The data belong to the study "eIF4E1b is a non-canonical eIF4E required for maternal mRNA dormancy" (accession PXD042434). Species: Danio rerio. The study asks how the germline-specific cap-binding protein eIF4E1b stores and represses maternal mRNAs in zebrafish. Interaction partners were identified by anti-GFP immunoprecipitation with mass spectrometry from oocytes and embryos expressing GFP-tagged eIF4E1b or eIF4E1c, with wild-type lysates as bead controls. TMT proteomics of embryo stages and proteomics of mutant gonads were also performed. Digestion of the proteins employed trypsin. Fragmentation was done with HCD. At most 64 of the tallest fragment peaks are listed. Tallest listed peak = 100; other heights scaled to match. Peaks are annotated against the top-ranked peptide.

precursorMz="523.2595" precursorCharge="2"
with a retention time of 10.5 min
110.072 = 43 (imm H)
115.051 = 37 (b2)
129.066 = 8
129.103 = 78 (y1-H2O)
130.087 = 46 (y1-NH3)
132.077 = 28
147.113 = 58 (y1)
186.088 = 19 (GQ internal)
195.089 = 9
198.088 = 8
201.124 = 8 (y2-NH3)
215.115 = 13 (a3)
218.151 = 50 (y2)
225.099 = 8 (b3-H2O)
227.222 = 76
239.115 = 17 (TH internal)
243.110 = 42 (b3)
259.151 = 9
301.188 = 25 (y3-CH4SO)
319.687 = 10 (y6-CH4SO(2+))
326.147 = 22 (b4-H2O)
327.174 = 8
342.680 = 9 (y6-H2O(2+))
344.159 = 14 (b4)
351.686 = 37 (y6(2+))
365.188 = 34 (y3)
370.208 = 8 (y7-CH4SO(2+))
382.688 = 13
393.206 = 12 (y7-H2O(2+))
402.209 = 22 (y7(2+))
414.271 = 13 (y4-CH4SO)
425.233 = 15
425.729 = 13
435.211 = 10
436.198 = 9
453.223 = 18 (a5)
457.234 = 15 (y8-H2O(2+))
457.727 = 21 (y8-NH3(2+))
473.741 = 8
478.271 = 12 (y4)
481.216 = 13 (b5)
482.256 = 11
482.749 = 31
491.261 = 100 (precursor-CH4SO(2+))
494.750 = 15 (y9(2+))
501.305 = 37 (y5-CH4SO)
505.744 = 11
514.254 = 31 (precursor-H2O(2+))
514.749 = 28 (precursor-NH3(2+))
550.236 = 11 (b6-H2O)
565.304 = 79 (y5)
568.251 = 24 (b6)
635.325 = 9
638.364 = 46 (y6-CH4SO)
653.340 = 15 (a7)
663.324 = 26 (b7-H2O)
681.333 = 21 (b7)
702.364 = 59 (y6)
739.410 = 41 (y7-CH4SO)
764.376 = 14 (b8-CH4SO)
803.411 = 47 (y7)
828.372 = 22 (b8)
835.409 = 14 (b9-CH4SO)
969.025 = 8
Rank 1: GGQTHSIM(ox)AK
Est. probability: 99%
Competing matches: none found
Molecular formula: C42H72N14O15S; Monoisotopic mass: 1044.5022 Da; Precursor error: +2.1 ppm; Share of listed intensity explained: 82%; Backbone bonds with an ion: 9 of 9; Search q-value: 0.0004; Neutral mass: 1044.504 Da; Cleavage: one end was not made by the enzyme